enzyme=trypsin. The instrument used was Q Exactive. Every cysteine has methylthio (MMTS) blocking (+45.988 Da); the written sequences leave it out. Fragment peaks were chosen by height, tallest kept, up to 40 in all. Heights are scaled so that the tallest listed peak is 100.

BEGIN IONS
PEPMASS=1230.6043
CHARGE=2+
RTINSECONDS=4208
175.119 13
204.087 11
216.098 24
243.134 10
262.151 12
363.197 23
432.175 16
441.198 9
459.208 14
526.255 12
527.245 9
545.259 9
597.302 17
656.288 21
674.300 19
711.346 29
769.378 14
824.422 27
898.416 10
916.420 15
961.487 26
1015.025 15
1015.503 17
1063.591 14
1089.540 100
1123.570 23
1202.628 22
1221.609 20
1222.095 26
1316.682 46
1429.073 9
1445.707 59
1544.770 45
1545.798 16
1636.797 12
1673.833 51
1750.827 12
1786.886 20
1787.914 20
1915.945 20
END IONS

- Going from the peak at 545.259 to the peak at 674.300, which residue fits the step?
  Here the gap is 129.041, a match for glutamate (E) with its residue mass of 129.043.

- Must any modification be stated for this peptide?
  No, nothing to report.

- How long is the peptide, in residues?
  22 residues in total.

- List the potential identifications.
  1) SQTDLELEVENIGAHLNAYTSR (secure, 99%)

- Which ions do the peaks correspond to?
  175.119 is y1 +R, 262.151 is y2 +S, 363.197 is y3 +T, 526.255 is y4 +Y, 597.302 is y5 +A, 711.346 is y6 +N, 824.422 is y7 +L, 961.487 is y8 +H, 1089.540 is y10 +GA, 1202.628 is y11 +I, 1316.682 is y12 +N, 1445.707 is y13 +E, 1544.770 is y14 +V, 1673.833 is y15 +E, 1786.886 is y16 +L, 1915.945 is y17 +E, 1015.025 is y18++ +L, 216.098 is b2 +SQ, 432.175 is b4 +TD, 545.259 is b5 +L, 674.300 is b6 +E, 916.420 is b8 +LE, 1015.503 is b9 +V, 1636.797 is b15, 527.245 is b5-H2O, 656.288 is b6-H2O, 769.378 is b7-H2O, 898.416 is b8-H2O, 1221.609 is parent-H2O++, 1222.095 is parent-NH3++, 243.134 is LE internal, 459.208 is TDLE internal

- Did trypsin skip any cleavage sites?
  Count: 0.

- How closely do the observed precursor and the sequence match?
  +0.5 ppm, based on a calculated m/z of 1230.6037.

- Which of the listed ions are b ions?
  b2, b4, b5, b6, b8, b9 and b15.